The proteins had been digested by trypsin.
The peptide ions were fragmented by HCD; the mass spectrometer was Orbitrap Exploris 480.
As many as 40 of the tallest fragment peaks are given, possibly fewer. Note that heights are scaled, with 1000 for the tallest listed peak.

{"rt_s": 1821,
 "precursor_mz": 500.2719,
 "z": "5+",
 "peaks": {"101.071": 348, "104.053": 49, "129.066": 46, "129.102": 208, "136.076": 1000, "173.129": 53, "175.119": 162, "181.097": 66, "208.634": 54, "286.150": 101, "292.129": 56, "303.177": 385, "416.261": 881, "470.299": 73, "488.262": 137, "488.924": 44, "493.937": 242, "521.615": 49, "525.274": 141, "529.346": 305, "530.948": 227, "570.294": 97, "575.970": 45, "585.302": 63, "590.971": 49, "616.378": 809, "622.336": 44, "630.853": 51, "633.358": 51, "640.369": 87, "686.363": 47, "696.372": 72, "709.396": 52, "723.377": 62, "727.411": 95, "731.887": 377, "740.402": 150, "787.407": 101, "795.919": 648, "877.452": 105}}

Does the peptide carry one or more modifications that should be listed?
No, there is none to report.

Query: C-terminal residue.
Arginine, symbol R.

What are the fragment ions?
ion	m/z
y1 +R	175.119
y2 +Q	303.177
y3 +I	416.261
y3^2+	208.634
y4 +L	529.346
y5 +S	616.378
b4	470.299
b5 +Y	633.358
b10^2+	630.853
b11^2+ +M	696.372
b12^2+ +A	731.887
b12^3+	488.262
b13^2+ +Q	795.919
b13^3+	530.948
b14^2+ +Y	877.452
b14^3+	585.302
y2-NH3	286.150
y6-NH3	727.411
b12-NH3^2+	723.377
b13-NH3^2+	787.407
internal QY	292.129
immonium Q	101.071
immonium M	104.053
immonium Y	136.076

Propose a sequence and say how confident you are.
KLLDYVKREDMAQYQSLIQR (confidence 99%)

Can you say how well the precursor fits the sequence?
With a calculated m/z of 500.2705, the error comes to +2.9 ppm.

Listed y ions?
y1, y2, y3, y4 and y5.